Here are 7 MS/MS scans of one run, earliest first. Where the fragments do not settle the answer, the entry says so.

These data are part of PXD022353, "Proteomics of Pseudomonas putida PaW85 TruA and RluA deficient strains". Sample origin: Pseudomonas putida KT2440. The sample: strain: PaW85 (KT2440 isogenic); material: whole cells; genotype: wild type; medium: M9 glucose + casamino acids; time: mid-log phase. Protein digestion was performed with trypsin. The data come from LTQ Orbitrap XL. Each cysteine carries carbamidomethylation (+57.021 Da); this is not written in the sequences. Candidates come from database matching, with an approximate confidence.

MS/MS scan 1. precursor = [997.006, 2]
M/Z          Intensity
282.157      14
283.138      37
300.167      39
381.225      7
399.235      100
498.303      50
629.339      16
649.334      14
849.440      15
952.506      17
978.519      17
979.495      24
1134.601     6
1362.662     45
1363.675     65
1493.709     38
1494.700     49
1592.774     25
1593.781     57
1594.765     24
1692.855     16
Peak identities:
- y6+, 649.334
- y8+, 849.440
- y14+, 1362.662
- y15+, 1493.709
- y16+, 1592.774
- b3+, 300.167
- b4+, 399.235
- b5+, 498.303
- b6+, 629.339
- b3-H2O+, 282.157
- b3-NH3+, 283.138
- b4-H2O+, 381.225
- y14+ isotope, 1363.675
- y15+ isotope, 1494.700
- y16+ isotope, 1593.781
Putative peptide: NGKVVMGGDGQVSLGNTVMK as its M+2 isotope
How sure: very likely
PTMs: none | Elemental formula: C82H143N25O28S2 | Calculated monoisotopic mass: 1989.9976 Da | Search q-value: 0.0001

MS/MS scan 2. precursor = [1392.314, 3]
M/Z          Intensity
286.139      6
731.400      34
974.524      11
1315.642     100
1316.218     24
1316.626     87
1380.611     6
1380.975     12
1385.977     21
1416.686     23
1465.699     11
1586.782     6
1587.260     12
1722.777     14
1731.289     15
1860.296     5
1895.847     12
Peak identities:
- y7+, 731.400
- y9+, 974.524
- y12+, 1315.642
- y13+, 1416.686
- y33++, 1731.289
- y36++, 1895.847
- b3+, 286.139
Putative peptide: LDGVAEESSN(+0.98)GWNNAGTGHSALAELNYTPEDKDGNVNISK
How sure: long shot
Lower-ranked matches: LDGVAEESSNGWN(+0.98)NAGTGHSALAELNYTPEDKDGNVNISK [long shot]; LDGVAEESSNGWNN(+0.98)AGTGHSALAELNYTPEDKDGNVNISK [long shot]; LDGVAEESSNGWNNAGTGHSALAELN(+0.98)YTPEDKDGNVNISK [long shot]
The peaks do not settle the modification site.

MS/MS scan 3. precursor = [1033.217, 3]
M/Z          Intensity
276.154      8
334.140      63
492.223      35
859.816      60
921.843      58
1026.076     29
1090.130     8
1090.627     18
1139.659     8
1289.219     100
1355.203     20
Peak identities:
- y2+, 276.154
- y19++, 1026.076
- y20++, 1090.130
- y21++, 1139.659
- y24++, 1289.219
- y25+++, 921.843
- b3+, 334.140
- y20++ isotope, 1090.627
Putative peptide: FADWPSDVKGNNDLLLLSRPDVIAAIEK as its M+1 isotope
How sure: toss-up

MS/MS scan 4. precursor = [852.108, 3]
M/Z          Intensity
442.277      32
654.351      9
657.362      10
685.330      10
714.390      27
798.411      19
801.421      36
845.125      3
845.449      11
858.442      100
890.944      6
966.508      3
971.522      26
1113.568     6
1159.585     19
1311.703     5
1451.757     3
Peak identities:
- y4+, 442.277
- y6+, 657.362
- y7+, 714.390
- y8+, 801.421
- y9+, 858.442
- y10+, 971.522
- y12+, 1159.585
- b6+, 685.330
- b7+, 798.411
- b10+, 1113.568
- b14+, 1451.757
- b9-H2O+, 966.508
Putative peptide: LGEQWAISVEPALGMIGSGSQPVAR as its M+1 isotope
How sure: very likely
PTMs: none | Elemental formula: C112H181N31O35S | Calculated monoisotopic mass: 2552.3057 Da | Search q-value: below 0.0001

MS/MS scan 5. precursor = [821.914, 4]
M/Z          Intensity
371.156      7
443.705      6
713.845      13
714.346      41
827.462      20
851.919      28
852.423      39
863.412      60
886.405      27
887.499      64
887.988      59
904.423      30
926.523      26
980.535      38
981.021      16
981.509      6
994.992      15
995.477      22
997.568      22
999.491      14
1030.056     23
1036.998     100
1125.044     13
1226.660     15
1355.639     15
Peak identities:
- y7+, 863.412
- y11+, 1355.639
- y14++, 851.919
- y18++, 1036.998
- b10+, 886.405
- b11+, 999.491
- int(PSAD), 371.156
- y14++ isotope, 852.423
Putative peptide: QAMAAGGIDALLVPSADPHLSEYLPGYWQGR as its M+1 isotope
How sure: toss-up

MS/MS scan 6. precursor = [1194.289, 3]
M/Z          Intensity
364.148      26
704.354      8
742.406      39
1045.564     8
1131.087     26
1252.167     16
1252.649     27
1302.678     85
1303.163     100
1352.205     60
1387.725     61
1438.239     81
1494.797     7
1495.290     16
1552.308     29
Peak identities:
- y6+, 742.406
- y21++, 1131.087
- y23++, 1252.167
- y24++, 1302.678
- y25++, 1352.205
- y26++, 1387.725
- y27++, 1438.239
- y28++, 1494.797
- b3+, 364.148
- b6+, 704.354
- b25-H2O++, 1303.163
- y28++ isotope, 1495.290
Putative peptide: YAELNLTAVTLEGDAVLHTGFGNHVTLPIEVER as its M+2 isotope
How sure: very likely
PTMs: none | Elemental formula: C160H252N42O51 | Calculated monoisotopic mass: 3577.8417 Da | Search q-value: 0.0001

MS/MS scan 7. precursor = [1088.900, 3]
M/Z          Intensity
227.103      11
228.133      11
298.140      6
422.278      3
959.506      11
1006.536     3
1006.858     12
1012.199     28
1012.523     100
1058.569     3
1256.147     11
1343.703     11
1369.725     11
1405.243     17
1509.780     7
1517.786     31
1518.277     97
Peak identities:
- y3+, 422.278
- y8+, 959.506
- y9+, 1058.569
- y12+, 1343.703
- y23++, 1256.147
- y25++, 1369.725
- y26++, 1405.243
- y28++, 1518.277
- y28+++, 1012.523
- b2+, 228.133
- y28-NH3++, 1509.780
- int(PE), 227.103
- int(PEA), 298.140
Putative peptide: NIPEANLN(+0.98)NILDRVGAVDGDIVFFGADKFK as its M+2 isotope
How sure: toss-up
Lower-ranked matches: NIPEANLNN(+0.98)ILDRVGAVDGDIVFFGADKFK as its M+2 isotope [toss-up]; NIPEAN(+0.98)LNNILDRVGAVDGDIVFFGADKFK as its M+2 isotope [long shot]